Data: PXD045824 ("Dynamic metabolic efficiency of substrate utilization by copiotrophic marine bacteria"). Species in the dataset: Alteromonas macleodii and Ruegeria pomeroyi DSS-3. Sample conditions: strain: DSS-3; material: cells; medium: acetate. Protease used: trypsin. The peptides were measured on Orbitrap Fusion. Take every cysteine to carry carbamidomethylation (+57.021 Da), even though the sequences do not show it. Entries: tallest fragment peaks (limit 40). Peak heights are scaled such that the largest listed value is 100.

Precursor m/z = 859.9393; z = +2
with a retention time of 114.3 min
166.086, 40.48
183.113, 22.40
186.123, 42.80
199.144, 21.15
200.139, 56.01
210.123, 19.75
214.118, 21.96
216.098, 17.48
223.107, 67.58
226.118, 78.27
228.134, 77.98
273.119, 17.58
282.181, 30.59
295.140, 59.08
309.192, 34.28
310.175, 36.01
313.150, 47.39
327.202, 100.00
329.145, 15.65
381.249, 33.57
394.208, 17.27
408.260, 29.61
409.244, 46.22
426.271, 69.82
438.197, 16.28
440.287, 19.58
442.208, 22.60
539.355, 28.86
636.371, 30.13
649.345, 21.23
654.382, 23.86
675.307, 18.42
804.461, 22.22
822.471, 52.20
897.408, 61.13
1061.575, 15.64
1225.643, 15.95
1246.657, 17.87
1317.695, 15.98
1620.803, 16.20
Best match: QVVVIDPAPQSFSGAGF [0.99]
Mods: none
Formula: C79H119N19O24
Bonds covered: 9 of 16
Protein match: Leucine-binding protein domain-containing protein (SPO0398, Q5LWE4)
Species: Ruegeria pomeroyi
Measured neutral mass: 1717.864 Da
Stretches of unproven order: Q1-V2, P7-A8, P9-F12, S13-A15
Labelled peaks: {"y1": 166.09, "internal VV": 199.14, "a2": 200.14, "b2-18": 210.12, "internal QS": 216.10, "y2": 223.11, "internal PQ": 226.12, "b2": 228.13, "internal SGAG": 273.12, "internal PQS-18": 295.14, "b3-18": 309.19, "b3-17": 310.18, "internal PQS": 313.15, "b3": 327.20, "internal PAPQ": 394.21, "b4-18": 408.26, "b4-17": 409.24, "b4": 426.27, "y5": 438.20, "b5": 539.36, "b6-18": 636.37, "b6": 654.38, "b8-18": 804.46, "b8": 822.47, "y9": 897.41}
Apparently also in the isolation window: NVDAVDAFQTSDAGQALLDSMQKR (3+, m/z 860.75): b2 214.12, b3 329.15, y5 649.35, y9 1061.58, y11 1246.66, y12 1317.70, y15 1620.80